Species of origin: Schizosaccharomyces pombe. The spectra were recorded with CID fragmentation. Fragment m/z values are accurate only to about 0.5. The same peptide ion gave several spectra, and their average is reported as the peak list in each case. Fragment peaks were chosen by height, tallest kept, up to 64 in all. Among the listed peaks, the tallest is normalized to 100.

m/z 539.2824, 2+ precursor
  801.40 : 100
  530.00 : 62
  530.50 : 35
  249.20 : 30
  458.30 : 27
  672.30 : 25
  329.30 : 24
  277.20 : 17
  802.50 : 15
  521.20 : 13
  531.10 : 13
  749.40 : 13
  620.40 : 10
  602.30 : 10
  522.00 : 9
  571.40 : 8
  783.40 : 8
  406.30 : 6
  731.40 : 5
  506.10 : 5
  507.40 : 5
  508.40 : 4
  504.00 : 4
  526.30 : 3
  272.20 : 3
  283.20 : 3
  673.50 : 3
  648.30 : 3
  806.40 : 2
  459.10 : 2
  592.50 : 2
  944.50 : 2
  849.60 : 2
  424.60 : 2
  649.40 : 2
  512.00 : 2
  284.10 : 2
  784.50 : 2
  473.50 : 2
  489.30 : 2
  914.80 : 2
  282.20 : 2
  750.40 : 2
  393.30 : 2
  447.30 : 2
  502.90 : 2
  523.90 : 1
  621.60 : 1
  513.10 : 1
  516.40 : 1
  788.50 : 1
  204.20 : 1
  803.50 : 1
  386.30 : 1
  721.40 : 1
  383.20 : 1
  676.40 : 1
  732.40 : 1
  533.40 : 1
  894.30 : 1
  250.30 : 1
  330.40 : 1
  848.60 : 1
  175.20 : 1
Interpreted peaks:
ion	m/z
y2+	272.20
y3+	329.30
y4+	458.30
y5+	571.40
y6+	672.30
y7+	801.40
b2+	277.20
b3+	406.30
b4+	507.40
b5+	620.40
b6+	749.40
b7+	806.40
y7-H2O+	783.40
b5-H2O+	602.30
b6-H2O+	731.40
a2+	249.20
parent-H2O++	530.00
y4+ M+1	459.10
b5+ M+1	621.60
b6-H2O+ M+1	732.40
b6+ M+1	750.40
y7+ M+1	802.50
Assignment: YIETLEGPR - 99%
PTMs: none
Theoretical neutral mass: 1076.5502 Da
Bond coverage: 6 of 8
Source protein: eIF-2-alpha kinase activator gcn1 (gcn1, Q10105)
Protein positions: 2607-2615
Species: Schizosaccharomyces pombe